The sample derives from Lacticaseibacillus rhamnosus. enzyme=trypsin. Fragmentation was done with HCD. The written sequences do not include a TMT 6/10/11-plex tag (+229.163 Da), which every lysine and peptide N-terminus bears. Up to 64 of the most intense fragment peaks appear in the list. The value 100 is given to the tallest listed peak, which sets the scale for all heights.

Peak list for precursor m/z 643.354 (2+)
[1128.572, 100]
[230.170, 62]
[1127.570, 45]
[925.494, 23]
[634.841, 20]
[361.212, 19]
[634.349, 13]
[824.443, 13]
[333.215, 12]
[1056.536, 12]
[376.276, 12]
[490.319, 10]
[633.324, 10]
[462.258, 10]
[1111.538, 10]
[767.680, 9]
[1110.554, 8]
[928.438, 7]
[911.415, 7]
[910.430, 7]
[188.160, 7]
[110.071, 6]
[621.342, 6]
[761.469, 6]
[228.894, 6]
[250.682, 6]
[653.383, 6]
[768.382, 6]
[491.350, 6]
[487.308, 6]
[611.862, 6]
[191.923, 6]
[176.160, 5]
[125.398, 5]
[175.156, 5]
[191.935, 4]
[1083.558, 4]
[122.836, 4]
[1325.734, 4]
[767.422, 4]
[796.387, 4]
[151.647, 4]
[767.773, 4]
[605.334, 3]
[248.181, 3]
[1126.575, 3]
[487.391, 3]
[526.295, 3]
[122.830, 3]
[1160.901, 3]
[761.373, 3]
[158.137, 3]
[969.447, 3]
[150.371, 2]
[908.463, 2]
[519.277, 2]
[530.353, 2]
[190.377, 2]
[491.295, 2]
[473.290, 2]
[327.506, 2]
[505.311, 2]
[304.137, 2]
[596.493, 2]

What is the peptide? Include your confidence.
MTGNYNK
Probability: 0.99

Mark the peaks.
230.17 cleaved tag; 333.22 a_1; 361.21 b_1; 376.28 y_1; 462.26 b_2; 473.29 y_2-NH3; 490.32 y_2; 519.28 b_3; 633.32 b_4; 634.35 prec-H2O(2+); 634.84 prec-NH3(2+); 653.38 y_3; 767.42 y_4; 796.39 b_5; 824.44 y_5; 908.46 y_6-NH3; 910.43 b_6; 925.49 y_6

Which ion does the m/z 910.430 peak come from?
You are looking at b_6 at m/z 910.430, which corresponds to the first 6 residues (MTGNYN), charge 1+.

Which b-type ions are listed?
b1, b2, b3, b4, b5 and b6.